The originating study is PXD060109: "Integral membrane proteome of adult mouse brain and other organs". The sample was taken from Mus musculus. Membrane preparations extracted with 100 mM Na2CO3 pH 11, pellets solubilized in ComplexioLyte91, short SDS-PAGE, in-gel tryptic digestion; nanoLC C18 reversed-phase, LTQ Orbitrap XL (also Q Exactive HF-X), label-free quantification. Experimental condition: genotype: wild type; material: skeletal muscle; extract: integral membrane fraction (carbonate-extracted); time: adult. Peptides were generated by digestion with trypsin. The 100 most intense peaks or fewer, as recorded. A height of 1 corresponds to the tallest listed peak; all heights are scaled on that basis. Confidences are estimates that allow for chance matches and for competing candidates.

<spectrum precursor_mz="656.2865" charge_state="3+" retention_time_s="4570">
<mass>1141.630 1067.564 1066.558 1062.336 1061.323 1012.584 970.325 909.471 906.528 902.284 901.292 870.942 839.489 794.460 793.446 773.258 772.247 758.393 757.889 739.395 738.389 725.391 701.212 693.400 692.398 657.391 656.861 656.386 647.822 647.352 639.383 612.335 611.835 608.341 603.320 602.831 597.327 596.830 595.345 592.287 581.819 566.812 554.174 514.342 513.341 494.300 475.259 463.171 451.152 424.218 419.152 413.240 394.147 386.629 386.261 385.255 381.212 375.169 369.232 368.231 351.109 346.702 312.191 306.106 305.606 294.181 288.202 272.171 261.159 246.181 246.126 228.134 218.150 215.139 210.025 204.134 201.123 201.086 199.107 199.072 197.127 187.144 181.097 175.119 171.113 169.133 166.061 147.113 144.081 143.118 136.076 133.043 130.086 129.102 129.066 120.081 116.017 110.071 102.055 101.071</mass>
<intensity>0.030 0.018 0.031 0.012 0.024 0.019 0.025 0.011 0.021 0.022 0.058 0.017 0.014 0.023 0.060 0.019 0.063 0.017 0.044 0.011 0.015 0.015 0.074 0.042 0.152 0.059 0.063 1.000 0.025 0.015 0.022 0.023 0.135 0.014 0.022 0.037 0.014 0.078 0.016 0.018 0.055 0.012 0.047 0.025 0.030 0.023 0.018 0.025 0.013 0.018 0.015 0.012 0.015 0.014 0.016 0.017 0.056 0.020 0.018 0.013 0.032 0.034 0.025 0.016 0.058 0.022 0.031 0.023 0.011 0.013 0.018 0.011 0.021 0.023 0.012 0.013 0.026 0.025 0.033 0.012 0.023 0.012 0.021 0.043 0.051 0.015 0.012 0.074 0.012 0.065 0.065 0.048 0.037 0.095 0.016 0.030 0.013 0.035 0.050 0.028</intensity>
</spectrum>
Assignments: y1 +K = 147.113, y2 +A = 218.150, y3 +Y = 381.212, y4 +I = 494.300, y5 +T = 595.345, y6 +P = 692.398, y6^2 = 346.702, y7 +T = 793.446, y8 +L = 906.528, y9 +C[+57.0215] = 1066.558, b1 +[+27.9949]-H = 166.061, b3 +NN = 394.147, b4 +C[+57.0215] = 554.174, b5 +M[+15.9949] = 701.212, b5^2 = 351.109, b6 +A = 772.247, b6^2 = 386.629, b7 +E = 901.292, b7^2 = 451.152, b8 +C[+57.0215] = 1061.323, y1-H2O = 129.102, y1-NH3 = 130.086, y2-NH3 = 201.123, internal LTP-H2O = 294.181, internal LTP = 312.191, internal C[+57.0215]LT = 375.169, internal LTPT = 413.240, imm(E) = 102.055, imm(H) = 110.071, imm(C(cam)) = 133.043, imm(Y) = 136.076, y6 13C = 693.400, y9 13C = 1067.564
Leading candidate: [+27.9949]-HNNC[+57.0215]M[+15.9949]AEC[+57.0215]LTPTIYAK (prob. 90%)
Precursor mass error: -0.3 ppm | Explained intensity: 33% | Bonds covered: 14 of 15 | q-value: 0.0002 | Source protein: Creatine kinase S-type, mitochondrial (Ckmt2, Q6P8J7) | Position in protein: 60-75 | Residues whose order the peaks leave open: none